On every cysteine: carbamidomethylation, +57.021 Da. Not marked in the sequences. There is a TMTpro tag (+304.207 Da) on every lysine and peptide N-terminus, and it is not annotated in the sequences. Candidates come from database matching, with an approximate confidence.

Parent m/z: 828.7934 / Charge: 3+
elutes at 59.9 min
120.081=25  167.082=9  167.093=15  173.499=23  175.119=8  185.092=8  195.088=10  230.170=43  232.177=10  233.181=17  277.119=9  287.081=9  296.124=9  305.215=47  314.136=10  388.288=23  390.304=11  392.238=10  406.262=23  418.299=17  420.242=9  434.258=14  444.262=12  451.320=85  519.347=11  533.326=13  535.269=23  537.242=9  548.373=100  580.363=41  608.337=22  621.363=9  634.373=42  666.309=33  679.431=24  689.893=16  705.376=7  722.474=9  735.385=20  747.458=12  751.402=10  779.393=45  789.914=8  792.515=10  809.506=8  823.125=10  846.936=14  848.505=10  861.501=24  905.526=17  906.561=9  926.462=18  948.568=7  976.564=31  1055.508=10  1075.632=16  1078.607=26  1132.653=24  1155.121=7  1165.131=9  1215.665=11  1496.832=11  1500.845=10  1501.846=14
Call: TLDLTGAVGHHGDNLVEK [confident, 99%]
Mods: only the fixed ones; Calculated monoisotopic mass: 2483.3629 Da; Mass error: -1.8 ppm; Backbone bonds with an ion: 16 of 17; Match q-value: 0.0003; Neutral mass: 2483.358 Da; Order taken from the database: G12-D13
Explained peaks: 305.215 (tag ion), 406.262 (b1), 451.320 (y1), 519.347 (b2), 580.363 (y2), 608.337 (y8++), 634.373 (b3), 679.431 (y3), 705.376 (y10++), 747.458 (b4), 789.914 (b13++), 792.515 (y4), 823.125 (p-NH3+++), 846.936 (b14++), 848.505 (b5), 905.526 (b6), 906.561 (y5), 948.568 (a7), 976.564 (b7), 1075.632 (b8), 1078.607 (y7), 1132.653 (b9), 1215.665 (y8)

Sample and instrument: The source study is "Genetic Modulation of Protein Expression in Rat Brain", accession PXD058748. The sample comes from Rattus norvegicus. Sample details: material: whole brain. Protein cleavage by trypsin. The fragmentation method was HCD, and the measurements were made on Orbitrap Fusion.